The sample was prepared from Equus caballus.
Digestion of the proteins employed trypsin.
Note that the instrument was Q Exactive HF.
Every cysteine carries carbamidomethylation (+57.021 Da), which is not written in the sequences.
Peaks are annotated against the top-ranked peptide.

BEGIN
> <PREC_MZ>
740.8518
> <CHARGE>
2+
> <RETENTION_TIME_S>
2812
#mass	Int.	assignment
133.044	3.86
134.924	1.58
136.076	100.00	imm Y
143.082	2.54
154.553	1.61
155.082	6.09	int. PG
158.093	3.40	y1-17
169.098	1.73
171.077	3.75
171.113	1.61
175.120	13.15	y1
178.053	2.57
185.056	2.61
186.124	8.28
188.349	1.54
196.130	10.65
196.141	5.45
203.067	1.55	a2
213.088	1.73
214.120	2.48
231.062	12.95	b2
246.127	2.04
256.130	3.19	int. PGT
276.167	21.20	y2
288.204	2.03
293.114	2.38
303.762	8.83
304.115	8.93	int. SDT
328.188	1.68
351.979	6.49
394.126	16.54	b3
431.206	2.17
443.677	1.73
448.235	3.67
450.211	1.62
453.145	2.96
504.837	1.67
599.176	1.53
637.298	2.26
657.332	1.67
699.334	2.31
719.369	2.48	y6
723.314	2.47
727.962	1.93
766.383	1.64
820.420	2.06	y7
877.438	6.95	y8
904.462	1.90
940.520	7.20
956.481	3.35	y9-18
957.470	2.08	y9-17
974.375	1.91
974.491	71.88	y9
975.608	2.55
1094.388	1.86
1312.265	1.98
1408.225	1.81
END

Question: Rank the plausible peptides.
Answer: DDYIPGTLQSDTR, secure, 99%